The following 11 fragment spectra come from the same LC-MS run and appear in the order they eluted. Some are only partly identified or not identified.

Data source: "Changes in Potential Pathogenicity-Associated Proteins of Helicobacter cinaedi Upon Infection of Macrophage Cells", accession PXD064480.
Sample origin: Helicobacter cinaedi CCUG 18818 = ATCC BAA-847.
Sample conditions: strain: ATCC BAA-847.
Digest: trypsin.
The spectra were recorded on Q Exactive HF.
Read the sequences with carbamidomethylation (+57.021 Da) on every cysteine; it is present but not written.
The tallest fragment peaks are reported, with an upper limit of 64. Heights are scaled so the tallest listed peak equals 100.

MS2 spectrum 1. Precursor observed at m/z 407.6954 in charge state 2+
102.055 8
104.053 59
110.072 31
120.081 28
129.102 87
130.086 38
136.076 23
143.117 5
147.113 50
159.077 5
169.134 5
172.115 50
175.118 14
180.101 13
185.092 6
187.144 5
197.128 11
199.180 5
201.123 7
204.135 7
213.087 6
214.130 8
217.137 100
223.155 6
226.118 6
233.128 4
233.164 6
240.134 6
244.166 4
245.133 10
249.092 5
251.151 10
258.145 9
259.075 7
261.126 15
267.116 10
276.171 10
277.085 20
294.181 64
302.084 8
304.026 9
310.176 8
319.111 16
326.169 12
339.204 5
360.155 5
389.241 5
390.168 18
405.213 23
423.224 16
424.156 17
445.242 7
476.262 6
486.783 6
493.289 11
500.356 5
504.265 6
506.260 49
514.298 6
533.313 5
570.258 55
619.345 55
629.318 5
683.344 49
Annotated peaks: -
Interpretation: unidentified

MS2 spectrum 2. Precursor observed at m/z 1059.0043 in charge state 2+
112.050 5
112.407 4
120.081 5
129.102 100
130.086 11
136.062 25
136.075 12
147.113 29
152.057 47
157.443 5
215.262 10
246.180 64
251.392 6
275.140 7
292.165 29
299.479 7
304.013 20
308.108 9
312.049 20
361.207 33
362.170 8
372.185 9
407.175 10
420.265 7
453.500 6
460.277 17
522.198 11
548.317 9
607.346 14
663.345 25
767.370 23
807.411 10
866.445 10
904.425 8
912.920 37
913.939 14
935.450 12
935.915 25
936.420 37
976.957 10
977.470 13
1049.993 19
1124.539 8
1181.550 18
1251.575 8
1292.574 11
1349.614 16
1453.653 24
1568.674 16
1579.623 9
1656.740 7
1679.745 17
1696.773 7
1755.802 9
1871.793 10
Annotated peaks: -
Interpretation: unassigned

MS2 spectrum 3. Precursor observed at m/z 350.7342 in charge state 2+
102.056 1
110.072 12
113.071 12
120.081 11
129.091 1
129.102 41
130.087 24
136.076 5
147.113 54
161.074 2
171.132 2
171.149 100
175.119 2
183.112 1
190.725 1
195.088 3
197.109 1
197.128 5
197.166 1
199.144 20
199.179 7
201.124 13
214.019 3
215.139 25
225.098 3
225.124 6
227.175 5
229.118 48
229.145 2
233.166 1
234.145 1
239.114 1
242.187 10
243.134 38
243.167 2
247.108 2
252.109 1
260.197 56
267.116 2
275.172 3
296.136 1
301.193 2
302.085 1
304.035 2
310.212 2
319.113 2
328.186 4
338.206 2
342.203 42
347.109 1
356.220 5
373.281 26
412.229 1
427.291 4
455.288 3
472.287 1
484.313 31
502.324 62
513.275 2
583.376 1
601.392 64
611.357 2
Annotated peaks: -
Interpretation: unknown

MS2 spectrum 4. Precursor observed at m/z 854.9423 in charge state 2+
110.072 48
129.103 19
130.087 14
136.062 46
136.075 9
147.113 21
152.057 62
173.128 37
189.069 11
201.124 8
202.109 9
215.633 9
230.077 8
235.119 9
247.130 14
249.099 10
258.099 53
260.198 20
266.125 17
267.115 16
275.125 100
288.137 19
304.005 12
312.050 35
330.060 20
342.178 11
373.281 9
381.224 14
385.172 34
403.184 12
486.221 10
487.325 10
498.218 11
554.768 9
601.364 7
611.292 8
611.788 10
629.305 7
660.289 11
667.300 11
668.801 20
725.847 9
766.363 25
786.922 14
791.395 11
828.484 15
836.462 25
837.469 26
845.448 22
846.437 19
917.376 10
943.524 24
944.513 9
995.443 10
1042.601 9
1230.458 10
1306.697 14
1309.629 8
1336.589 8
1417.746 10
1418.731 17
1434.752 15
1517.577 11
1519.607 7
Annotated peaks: -
Interpretation: none found

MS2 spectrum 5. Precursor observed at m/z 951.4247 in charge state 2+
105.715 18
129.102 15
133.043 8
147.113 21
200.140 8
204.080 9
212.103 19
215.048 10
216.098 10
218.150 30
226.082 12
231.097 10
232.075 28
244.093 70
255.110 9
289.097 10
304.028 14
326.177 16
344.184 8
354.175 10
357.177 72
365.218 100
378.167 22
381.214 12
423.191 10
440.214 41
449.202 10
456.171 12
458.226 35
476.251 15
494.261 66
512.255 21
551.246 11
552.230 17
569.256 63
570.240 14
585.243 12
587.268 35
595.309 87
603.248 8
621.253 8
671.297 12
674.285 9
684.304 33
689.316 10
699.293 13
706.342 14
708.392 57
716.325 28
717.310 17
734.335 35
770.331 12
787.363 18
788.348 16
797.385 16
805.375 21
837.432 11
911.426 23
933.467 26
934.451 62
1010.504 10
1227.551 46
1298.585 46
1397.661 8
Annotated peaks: -
Interpretation: no reliable match

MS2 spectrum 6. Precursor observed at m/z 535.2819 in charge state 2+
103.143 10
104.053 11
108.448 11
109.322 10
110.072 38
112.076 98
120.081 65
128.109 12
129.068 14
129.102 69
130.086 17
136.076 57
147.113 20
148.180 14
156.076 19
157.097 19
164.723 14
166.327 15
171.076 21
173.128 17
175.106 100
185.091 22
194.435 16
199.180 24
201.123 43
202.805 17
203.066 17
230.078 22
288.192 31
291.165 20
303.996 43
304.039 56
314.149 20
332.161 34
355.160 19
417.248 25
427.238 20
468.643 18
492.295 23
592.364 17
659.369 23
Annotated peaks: -
Interpretation: no reliable match

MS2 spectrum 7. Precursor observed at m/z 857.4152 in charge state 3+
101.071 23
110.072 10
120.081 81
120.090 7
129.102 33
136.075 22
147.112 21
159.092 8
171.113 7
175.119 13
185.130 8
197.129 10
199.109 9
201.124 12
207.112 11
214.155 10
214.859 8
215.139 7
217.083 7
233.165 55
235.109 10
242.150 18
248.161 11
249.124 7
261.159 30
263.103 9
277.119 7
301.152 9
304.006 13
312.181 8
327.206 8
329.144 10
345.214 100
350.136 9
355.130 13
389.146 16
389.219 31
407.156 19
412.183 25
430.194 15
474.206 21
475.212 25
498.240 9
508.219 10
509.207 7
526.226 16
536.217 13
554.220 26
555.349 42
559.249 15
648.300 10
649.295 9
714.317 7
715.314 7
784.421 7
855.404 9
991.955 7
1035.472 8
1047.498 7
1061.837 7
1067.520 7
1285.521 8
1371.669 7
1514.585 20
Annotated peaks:
y1 +K	147.112
y2 +T	248.161
y3 +P	345.214
y5 +PI	555.349
y8 +GGD	784.421
b2 +FL	261.159
b3 +Q	389.219
y1-H2O	129.102
y3-H2O	327.206
a2	233.165
internal-PT-CO	171.113
internal-PT	199.109
internal-IS	201.124
internal-SF-CO	207.112
internal-LQ-CO	214.155
internal-DT	217.083
internal-SF	235.109
internal-LQ	242.150
internal-FD	263.103
internal-VGGD	329.144
internal-SFD	350.136
imm. Q	101.071
imm. H	110.072
imm. F	120.081
imm. Y	136.075
Interpretation: FLQISFDTSCSTHYVGGDPIPTK, probability 90%

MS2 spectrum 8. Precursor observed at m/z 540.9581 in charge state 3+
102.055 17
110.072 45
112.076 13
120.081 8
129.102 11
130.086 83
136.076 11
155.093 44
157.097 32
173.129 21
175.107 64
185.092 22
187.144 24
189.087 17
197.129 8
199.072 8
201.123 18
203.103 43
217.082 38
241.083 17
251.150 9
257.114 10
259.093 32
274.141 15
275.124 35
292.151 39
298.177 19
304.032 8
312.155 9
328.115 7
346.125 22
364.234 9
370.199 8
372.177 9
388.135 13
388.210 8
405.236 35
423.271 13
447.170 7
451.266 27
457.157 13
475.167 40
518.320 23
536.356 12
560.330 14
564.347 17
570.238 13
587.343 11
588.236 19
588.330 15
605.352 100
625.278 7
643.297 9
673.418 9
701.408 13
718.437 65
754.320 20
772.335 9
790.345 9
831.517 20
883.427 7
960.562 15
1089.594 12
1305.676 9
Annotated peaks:
y10	1305.676
b2 +TT	203.103
y1-H2O	129.102
y1-NH3	130.086
b2-H2O	185.092
b3-H2O	298.177
a2	175.107
imm. H	110.072
imm. F	120.081
Interpretation: TTIPFHIKM(+15.99)M(+15.99)KNK, probability 45%

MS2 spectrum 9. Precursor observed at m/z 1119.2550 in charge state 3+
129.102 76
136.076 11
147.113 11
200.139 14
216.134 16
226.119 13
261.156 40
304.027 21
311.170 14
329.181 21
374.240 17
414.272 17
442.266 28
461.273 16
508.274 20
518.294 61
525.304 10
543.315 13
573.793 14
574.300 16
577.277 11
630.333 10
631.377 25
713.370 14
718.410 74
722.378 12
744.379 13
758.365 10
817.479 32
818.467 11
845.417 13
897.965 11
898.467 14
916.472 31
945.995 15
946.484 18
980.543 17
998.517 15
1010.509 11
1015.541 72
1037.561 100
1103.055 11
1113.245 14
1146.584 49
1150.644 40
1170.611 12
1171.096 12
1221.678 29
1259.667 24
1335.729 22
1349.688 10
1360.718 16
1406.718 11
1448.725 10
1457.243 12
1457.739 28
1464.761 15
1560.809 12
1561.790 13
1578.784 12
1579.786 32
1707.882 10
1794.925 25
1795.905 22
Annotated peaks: -
Interpretation: unidentified

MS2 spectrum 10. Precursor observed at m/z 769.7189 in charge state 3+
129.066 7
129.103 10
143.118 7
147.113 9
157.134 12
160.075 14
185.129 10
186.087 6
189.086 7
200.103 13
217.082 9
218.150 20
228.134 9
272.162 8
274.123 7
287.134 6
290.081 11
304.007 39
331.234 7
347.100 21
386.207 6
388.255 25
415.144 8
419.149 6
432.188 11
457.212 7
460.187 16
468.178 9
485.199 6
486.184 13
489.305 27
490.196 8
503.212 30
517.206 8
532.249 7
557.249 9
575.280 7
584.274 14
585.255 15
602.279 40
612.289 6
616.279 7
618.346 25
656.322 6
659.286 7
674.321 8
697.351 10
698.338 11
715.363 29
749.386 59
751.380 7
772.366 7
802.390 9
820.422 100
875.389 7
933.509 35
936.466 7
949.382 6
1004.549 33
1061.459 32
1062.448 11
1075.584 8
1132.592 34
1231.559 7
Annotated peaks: -
Interpretation: unassigned

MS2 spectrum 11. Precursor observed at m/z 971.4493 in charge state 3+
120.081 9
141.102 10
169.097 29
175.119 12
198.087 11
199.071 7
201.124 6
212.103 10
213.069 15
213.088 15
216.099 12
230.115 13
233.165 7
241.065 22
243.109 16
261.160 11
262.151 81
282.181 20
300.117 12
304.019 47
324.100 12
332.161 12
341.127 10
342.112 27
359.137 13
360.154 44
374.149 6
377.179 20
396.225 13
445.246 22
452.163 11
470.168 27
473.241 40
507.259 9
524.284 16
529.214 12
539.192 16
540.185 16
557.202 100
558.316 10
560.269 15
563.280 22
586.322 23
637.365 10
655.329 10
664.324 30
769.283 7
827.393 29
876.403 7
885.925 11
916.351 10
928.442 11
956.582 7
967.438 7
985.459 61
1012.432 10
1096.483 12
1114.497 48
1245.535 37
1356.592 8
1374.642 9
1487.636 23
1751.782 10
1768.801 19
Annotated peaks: -
Interpretation: unknown